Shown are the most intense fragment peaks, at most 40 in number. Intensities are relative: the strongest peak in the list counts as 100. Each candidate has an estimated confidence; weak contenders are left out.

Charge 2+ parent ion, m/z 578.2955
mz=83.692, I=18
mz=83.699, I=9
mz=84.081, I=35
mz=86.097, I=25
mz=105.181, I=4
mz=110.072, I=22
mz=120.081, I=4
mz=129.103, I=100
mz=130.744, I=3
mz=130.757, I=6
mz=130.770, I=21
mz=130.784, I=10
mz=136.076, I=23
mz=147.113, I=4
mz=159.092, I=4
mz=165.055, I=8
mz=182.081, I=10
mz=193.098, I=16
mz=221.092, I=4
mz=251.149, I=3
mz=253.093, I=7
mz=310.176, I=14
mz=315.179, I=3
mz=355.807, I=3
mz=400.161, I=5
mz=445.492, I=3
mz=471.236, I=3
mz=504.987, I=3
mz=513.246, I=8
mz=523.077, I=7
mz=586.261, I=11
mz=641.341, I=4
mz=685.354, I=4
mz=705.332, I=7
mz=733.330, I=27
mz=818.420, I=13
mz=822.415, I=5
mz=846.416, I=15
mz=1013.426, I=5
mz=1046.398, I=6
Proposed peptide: GYLHDFLKY
Probability: 99%
Close rivals: none found
Elemental formula: C57H78N12O14
Theoretical neutral mass: 1154.5760 Da
Bonds covered: 7 of 8
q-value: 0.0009
From protein: Mortality factor 4-like protein 2 (MORF4L2, Q15014)
Organism: Homo sapiens
Order taken from the database: G1-Y2
Assignments: 182.081 (y1), 310.176 (y2), 685.354 (y5), 822.415 (y6), 221.092 (b2), 471.236 (b4), 586.261 (b5), 733.330 (b6), 846.416 (b7), 193.098 (a2), 705.332 (a6), 818.420 (a7), 400.161 (internal HDF), 513.246 (internal LHDF), 84.081 (imm K-NH3), 86.097 (imm L/I), 110.072 (imm H), 120.081 (imm F), 136.076 (imm Y)

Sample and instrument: Source species: Homo sapiens. Digestion protocol: none (no protease). The instrument in this experiment was Q Exactive HF.